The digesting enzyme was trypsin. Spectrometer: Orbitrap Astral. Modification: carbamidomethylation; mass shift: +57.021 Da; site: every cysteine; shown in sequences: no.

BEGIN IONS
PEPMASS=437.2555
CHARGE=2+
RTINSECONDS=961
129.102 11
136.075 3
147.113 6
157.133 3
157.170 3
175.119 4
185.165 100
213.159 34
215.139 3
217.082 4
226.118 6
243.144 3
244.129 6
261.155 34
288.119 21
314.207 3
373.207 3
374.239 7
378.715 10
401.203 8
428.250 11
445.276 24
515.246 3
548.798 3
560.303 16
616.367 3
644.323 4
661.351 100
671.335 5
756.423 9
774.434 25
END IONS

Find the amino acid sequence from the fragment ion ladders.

A neutral mass of 872.496 Da follows from the precursor at m/z 437.2555 with charge 2+.

The y series is read from the C-terminus and starts from water plus a proton (19.018):
y1 147.113: +128.095 = K
y2 261.155: +114.042 = N
y3 374.239: +113.084 = L/I
y4 445.276: +71.037 = A
y5 560.303: +115.027 = D
y6 661.351: +101.048 = T
y7 774.434: +113.083 = L/I
Going from the last y ion to the whole peptide (MH+): 99.07 = V

Take a proton (1.007) as the start and read the b series from the N-terminus:
b2 213.159: +212.152 = maybe L/I + V; order not shown
b3 314.207: +101.048 = T

VLTDAINK, calculated mass 872.497 Da, is the peptide that was matched. Caveat: nothing in these steps tells L from I.

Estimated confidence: confident, 99%
Fragment annotation: 129.102 y1-H2O, 147.113 y1, 185.165 a2, 213.159 b2, 215.139 internal LT, 217.082 internal TD, 243.144 y2-H2O, 244.129 y2-NH3, 261.155 y2, 288.119 internal TDA, 314.207 b3, 374.239 y3, 378.715 y7-H2O(2+), 401.203 internal LTDA, 428.250 p-H2O(2+), 445.276 y4, 560.303 y5, 644.323 y6-NH3, 661.351 y6, 756.423 y7-H2O, 774.434 y7